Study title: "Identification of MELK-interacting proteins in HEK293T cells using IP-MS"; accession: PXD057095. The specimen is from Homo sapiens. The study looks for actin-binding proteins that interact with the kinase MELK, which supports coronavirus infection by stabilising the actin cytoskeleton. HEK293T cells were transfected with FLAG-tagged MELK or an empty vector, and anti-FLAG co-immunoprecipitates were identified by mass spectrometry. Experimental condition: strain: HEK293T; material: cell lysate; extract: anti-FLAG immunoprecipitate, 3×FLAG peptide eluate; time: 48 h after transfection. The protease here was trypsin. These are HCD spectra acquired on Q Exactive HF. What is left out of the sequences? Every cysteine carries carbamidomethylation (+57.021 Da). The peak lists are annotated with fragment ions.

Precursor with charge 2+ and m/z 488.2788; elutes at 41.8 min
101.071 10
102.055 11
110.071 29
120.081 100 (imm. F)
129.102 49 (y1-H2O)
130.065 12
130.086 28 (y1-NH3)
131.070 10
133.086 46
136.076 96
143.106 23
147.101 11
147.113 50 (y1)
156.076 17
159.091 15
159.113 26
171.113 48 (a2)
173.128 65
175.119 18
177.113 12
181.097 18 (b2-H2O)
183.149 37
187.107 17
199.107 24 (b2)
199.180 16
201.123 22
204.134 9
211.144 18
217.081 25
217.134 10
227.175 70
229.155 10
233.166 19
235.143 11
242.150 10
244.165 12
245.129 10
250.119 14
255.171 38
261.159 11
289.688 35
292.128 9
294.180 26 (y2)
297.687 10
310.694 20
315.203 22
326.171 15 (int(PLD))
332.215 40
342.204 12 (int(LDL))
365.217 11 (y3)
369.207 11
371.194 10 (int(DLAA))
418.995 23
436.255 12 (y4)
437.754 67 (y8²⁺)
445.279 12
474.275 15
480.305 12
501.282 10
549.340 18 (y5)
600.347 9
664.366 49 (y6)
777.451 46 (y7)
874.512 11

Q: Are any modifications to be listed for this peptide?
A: The answer is no.

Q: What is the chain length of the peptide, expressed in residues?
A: 9 residues.

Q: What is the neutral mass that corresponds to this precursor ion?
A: That works out to 974.543 Da: (m/z − 1.00728) × 2.

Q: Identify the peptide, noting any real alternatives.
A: TPLDLAAFK
Confidence: 99%

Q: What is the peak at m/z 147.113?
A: The peak at m/z 147.113 is y1: the last residue (K), charge 1+.